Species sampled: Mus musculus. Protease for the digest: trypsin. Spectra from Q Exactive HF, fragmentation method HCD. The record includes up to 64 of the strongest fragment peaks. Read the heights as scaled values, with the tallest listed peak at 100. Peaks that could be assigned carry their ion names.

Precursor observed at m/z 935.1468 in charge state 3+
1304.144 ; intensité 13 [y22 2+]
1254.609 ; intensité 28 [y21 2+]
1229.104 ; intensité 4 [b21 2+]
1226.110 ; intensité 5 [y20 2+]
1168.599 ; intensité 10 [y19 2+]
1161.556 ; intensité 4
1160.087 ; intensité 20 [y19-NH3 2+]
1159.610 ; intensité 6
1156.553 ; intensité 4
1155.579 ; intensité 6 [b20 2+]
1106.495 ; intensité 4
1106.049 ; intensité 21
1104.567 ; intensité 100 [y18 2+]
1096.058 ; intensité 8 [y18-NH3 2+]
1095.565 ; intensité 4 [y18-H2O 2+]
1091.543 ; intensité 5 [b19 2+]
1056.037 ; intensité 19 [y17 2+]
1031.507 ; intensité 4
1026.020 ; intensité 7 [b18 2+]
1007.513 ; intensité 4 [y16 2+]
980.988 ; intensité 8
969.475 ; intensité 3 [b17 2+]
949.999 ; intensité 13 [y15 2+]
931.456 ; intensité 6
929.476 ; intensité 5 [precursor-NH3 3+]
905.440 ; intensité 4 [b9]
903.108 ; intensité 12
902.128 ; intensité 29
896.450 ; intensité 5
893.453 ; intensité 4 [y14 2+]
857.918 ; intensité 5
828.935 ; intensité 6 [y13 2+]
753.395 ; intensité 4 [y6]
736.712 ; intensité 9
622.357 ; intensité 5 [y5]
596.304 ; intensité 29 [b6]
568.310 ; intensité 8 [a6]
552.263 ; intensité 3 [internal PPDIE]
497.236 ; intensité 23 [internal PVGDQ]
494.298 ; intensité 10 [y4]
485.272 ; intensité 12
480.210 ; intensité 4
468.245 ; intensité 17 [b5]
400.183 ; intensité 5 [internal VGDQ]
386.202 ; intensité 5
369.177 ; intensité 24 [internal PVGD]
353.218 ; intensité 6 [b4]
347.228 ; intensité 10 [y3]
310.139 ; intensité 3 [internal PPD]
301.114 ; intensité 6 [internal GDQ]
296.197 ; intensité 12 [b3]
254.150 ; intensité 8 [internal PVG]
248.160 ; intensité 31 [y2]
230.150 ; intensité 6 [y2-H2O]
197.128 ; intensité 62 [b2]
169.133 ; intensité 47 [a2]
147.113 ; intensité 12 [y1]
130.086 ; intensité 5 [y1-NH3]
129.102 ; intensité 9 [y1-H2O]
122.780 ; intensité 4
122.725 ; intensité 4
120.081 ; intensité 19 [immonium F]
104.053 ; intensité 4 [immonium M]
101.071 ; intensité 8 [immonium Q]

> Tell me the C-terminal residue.
The residue is lysine (K).

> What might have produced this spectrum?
{"VPVGDQPPDIEFQIRDMLMQFVTK": 0.95}

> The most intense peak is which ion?
You are looking at y18 2+ at m/z 1104.567, which corresponds to the last 18 residues (PPDIEFQIRDMLMQFVTK), charge 2+.

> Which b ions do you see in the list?
b2, b3, b4, b5, b6, b9, b17, b18, b19, b20 and b21.

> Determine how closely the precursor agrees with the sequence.
The m/z should be 935.1434 in theory, so the error is +3.6 ppm.